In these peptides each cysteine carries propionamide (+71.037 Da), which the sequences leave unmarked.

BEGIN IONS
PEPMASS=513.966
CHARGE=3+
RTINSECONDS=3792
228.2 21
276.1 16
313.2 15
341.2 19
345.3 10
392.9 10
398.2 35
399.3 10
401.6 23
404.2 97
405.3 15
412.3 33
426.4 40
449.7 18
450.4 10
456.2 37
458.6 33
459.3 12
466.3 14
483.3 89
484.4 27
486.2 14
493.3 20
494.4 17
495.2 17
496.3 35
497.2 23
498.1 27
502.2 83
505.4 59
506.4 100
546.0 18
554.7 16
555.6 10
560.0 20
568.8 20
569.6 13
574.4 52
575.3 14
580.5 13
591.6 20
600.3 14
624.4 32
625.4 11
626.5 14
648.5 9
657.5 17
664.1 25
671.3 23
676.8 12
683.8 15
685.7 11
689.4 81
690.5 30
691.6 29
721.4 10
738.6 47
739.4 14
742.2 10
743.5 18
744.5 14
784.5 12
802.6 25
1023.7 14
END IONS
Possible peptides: {"LGGIAVLNLDGIQTR": "almost certain"}
Modified residues: none | Elemental formula: C67H118N20O21 | Matched intensity: 41% | Backbone bonds with an ion: 11 of 14 | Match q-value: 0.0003 | Neutral mass: 1538.876 Da
Annotated peaks: 228.2 b3, 276.1 y2, 313.2 b7++ or a4, 341.2 b4, 345.3 y6++, 404.2 y3, 405.3 y3 isotope, 412.3 b5, 426.4 b9++, 458.6 y8++, 560.0 b12-H2O++, 568.8 b12++, 574.4 y5, 575.3 y5 isotope, 600.3 y11++, 624.4 b7, 625.4 b7 isotope, 685.7 y13++, 689.4 y6, 690.5 y6 isotope, 738.6 b8, 739.4 b8 isotope, 802.6 y7, 1023.7 b11

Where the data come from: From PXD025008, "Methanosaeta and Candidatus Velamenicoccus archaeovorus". Recorded for this sample: run type: fraction series; organism: Methanosaeta and Candidatus Velamenicoccus archaeovorus (enrichment culture); material: cells; medium: methanogenic medium with limonene as carbon source; fraction: gel slice 10. The peptides result from digestion with trypsin. Instrument: LTQ Orbitrap Velos; fragmentation: CID. The fragment scans are low resolution (about ±0.5 m/z).